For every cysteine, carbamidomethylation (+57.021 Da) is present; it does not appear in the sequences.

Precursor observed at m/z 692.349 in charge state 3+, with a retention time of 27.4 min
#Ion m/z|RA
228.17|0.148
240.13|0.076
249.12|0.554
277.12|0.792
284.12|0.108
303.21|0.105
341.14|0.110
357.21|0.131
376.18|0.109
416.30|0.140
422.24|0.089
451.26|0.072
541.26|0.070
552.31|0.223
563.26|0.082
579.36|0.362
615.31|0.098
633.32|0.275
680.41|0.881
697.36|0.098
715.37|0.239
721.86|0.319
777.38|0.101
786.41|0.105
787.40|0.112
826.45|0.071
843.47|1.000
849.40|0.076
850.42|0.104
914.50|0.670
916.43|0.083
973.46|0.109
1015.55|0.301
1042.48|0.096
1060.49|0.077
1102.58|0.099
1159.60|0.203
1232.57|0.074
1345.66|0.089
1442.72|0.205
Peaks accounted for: y2 +RK at 303.21, y3 +I at 416.30, y4 +Y at 579.36, y5 +T at 680.41, y6 +Y at 843.47, y6(2+) at 422.24, y7 +A at 914.50, y8 +T at 1015.55, y9 +S at 1102.58, y10 +G at 1159.60, y12 +GE at 1345.66, y13 +P at 1442.72, y13(2+) at 721.86, y15(2+) +KE at 850.42, b2 +FE at 277.12, b3 +V at 376.18, b5 +KE at 633.32, b8 +PGE at 916.43, b9 +G at 973.46, b10 +S at 1060.49, b12 +TA at 1232.57, y6-17 at 826.45, y14-18(2+) at 777.38, b5-18 at 615.31, b10-18 at 1042.48, a2 at 249.12, int VK at 228.17, int EPG at 284.12, int PGEG at 341.14, int EVK at 357.21, int YTYI at 541.26
Potential peptides:
1. FEVKEPGEGSTAYTYIRK (almost certain)
Calculated mass: 2074.0371 Da; Bonds covered: 13 of 17; Protein: Uncharacterized protein (Fjoh_5040, A5F9T6); Species: Flavobacterium johnsoniae; Neutral mass: 2074.025 Da

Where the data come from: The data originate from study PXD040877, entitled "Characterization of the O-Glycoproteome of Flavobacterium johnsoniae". In terms of species, the sample is from Flavobacterium johnsoniae UW101. Conditions of this sample: strain: UW101; material: soluble fraction; extract: SDS-PAGE gel bands, trypsin digest. The protease here was trypsin. Instrument = Orbitrap Fusion Lumos.